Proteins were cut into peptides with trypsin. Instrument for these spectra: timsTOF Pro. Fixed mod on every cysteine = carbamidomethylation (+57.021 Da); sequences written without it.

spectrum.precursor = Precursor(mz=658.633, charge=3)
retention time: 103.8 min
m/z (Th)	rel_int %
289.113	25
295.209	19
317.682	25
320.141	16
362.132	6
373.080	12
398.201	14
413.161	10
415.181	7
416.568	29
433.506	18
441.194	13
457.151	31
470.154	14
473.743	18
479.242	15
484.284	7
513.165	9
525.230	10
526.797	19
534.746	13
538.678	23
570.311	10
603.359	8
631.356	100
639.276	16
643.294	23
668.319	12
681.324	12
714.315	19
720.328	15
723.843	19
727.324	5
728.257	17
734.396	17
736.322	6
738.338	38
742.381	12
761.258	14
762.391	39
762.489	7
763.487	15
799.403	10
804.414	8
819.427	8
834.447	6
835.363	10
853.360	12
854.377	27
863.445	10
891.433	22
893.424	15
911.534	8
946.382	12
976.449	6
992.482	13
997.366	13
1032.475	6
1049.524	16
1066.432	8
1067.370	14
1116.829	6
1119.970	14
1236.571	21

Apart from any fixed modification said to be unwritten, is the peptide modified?
No.

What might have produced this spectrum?
#1 VRVEFMETEDVCSSASK: 0.99

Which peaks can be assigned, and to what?
- 631.356: b5
- 762.391: b6
- 738.338: y7
- 891.433: b7
- 1236.571: b10
- 734.396: a6
- 320.141: y6++
- 639.276: y6
- 479.242: y5
- 720.328: y7-H2O
- 992.482: b8
- 668.319: b11++
- 853.360: y8
- 863.445: a7
- 835.363: b14++
- 603.359: a5
- 1066.432: y10-NH3
- 484.284: b4

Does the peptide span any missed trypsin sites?
1 missed: after R2.

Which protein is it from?
Complement C3-like (LOC113097363, A0A6P6PBH0, Carassius auratus), residues 851 to 867 (other genes whose proteins hold it: 20).

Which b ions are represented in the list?
b4, b5, b6, b7, b8, b10, b11 and b14.